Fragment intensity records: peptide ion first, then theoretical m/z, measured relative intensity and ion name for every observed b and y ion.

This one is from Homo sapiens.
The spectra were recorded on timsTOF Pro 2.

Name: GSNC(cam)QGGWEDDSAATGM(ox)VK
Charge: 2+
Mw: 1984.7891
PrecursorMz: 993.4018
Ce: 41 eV
mz: [450.238, 551.286, 604.214, 622.323, 661.236, 693.360, 780.392, 847.315, 895.419, 976.358, 1010.446, 1091.385, 1139.489, 1382.589, 1439.611]
intensity: [86, 63, 100, 84, 75, 38, 85, 42, 35, 32, 58, 45, 49, 50, 42]
label: ["y4", "y5", "b6", "y6", "b7", "y7", "y8", "b8", "y9", "b9", "y10", "b10", "y11", "y13", "y14"]

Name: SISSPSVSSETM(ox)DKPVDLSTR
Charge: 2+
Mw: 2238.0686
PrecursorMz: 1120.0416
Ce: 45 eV
mz: [476.283, 658.341, 787.431, 915.526, 1494.710]
intensity: [100, 96, 70, 71, 87]
label: ["y4", "b7", "y7", "y8", "y13"]

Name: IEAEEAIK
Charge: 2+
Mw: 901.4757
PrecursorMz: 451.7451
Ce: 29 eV
mz: [243.134, 260.197, 314.171, 331.234, 589.319, 643.293, 660.356, 789.399]
intensity: [25, 21, 18, 18, 12, 21, 77, 100]
label: ["b2", "y2", "b3", "y3", "y5", "b6", "y6", "y7"]

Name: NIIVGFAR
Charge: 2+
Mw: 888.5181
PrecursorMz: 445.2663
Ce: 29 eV
mz: [228.134, 341.218, 393.224, 450.246, 549.314, 644.377, 662.398, 775.482]
intensity: [12, 11, 12, 71, 85, 21, 100, 8]
label: ["b2", "b3", "y3", "y4", "y5", "b6", "y6", "y7"]

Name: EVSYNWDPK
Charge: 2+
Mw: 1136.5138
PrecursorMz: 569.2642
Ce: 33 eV
mz: [244.166, 316.150, 545.272, 659.315, 822.378, 894.363, 909.410]
intensity: [45, 47, 43, 100, 25, 37, 42]
label: ["y2", "b3", "y4", "y5", "y6", "b7", "y7"]

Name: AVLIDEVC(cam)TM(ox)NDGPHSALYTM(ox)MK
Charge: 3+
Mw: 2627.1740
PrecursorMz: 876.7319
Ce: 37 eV
mz: [284.197, 526.236, 641.350, 878.387, 944.888, 1058.944, 1116.457]
intensity: [41, 50, 47, 99, 100, 64, 42]
label: ["b3", "y4", "b6", "b16²⁺", "y16²⁺", "y18²⁺", "y19²⁺"]

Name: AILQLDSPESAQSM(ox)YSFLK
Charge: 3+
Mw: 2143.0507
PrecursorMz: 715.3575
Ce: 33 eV
mz: [298.213, 426.271, 494.297, 539.355, 545.766, 654.382, 657.361, 741.414, 745.845, 859.901, 891.428, 967.509, 1054.542, 1177.556]
intensity: [79, 72, 100, 39, 70, 65, 62, 26, 81, 62, 12, 41, 30, 48]
label: ["b3", "b4", "y4", "b5", "y9²⁺", "b6", "y5", "b7", "y13²⁺", "y15²⁺", "y7", "b9", "b10", "y10"]

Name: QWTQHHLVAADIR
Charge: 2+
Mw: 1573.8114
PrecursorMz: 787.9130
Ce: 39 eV
mz: [288.203, 416.193, 474.267, 545.304, 644.373, 681.310, 757.457, 894.516, 931.453, 1030.522, 1031.574, 1172.596, 1260.681]
intensity: [42, 100, 51, 55, 42, 23, 93, 32, 64, 34, 33, 36, 27]
label: ["y2", "b3", "y4", "y5", "y6", "b5", "y7", "y8", "b7", "b8", "y9", "b10", "y11"]

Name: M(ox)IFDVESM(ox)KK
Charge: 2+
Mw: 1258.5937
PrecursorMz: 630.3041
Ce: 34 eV
mz: [261.127, 408.195, 509.275, 523.222, 622.291, 737.386, 751.333, 838.365, 852.413, 999.482]
intensity: [71, 67, 66, 95, 95, 72, 100, 45, 59, 89]
label: ["b2", "b3", "y4", "b4", "b5", "y6", "b6", "b7", "y7", "y8"]

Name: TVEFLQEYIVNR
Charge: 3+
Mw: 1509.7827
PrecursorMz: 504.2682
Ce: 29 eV
mz: [330.166, 388.230, 477.234, 501.314, 590.318, 664.378, 718.377, 793.420, 921.479]
intensity: [68, 94, 81, 97, 66, 66, 87, 100, 17]
label: ["b3", "y3", "b4", "y4", "b5", "y5", "b6", "y6", "y7"]

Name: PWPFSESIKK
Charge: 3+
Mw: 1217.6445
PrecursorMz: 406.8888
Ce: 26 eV
mz: [284.139, 381.192, 468.263, 475.324, 528.261, 604.366, 691.398, 838.467]
intensity: [100, 68, 95, 90, 87, 18, 48, 70]
label: ["b2", "b3", "y8²⁺", "y4", "b4", "y5", "y6", "y7"]

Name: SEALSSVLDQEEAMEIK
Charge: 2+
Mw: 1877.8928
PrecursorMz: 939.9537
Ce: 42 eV
mz: [288.119, 389.239, 401.203, 520.280, 575.267, 591.317, 674.336, 720.360, 849.402, 902.447, 1092.488, 1205.572, 1304.640, 1391.672, 1478.704]
intensity: [61, 82, 82, 63, 81, 60, 85, 37, 67, 69, 78, 57, 48, 40, 100]
label: ["b3", "y3", "b4", "y4", "b6", "y5", "b7", "y6", "y7", "b9", "y9", "y10", "y11", "y12", "y13"]

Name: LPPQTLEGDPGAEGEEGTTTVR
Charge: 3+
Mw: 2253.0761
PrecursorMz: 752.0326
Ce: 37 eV
mz: [436.255, 476.283, 537.303, 577.330, 634.352, 650.387, 652.310, 709.823, 763.394, 949.458, 951.478, 1078.501, 1105.552, 1149.538, 1176.589]
intensity: [35, 37, 58, 44, 40, 22, 79, 68, 67, 30, 100, 40, 26, 25, 21]
label: ["b4", "y4", "b5", "y5", "y6", "b6", "y13²⁺", "y14²⁺", "y7", "y9", "b9", "y10", "b11", "y11", "b12"]